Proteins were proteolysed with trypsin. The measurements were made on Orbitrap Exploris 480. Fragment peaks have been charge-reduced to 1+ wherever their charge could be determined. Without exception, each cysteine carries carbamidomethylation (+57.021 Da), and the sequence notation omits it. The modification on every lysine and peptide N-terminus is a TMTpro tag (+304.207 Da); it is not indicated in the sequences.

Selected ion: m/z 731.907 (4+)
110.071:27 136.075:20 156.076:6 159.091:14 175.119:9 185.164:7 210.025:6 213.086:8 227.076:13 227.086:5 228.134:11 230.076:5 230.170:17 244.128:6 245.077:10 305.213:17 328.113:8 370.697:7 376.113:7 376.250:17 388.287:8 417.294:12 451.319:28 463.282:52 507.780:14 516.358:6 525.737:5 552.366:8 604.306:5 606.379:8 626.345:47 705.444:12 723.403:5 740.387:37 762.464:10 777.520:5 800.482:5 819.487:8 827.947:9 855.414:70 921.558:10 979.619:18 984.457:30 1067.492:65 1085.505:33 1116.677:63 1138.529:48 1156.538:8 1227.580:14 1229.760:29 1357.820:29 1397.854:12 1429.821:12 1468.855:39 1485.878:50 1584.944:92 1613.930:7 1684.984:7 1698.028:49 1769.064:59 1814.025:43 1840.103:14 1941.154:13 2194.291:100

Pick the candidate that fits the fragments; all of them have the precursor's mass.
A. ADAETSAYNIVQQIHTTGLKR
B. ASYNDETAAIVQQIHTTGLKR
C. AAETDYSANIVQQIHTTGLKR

Answer: B

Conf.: secure
Interpreted peaks:
m/z 175.12: y1
m/z 777.52: y4
m/z 979.62: y6
m/z 1116.68: y7
m/z 1229.76: y8
m/z 1357.82: y9
m/z 1485.88: y10
m/z 1584.94: y11
m/z 1698.03: y12
m/z 1769.06: y13
m/z 1840.10: y14
m/z 1941.15: y15
m/z 376.25: b1
m/z 463.28: b2
m/z 626.35: b3
m/z 740.39: b4
m/z 855.41: b5
m/z 984.46: b6
m/z 1085.51: b7
m/z 1156.54: b8
m/z 1227.58: b9
m/z 606.38: y8-H2O(2+)
m/z 1468.86: y10-NH3
m/z 1067.49: b7-H2O
m/z 1138.53: b8-H2O
m/z 228.13: internal-VQ
m/z 230.08: internal-ND
m/z 244.13: internal-TAA
m/z 245.08: internal-DE
m/z 110.07: H immonium
m/z 136.08: Y immonium
m/z 305.21: intact tag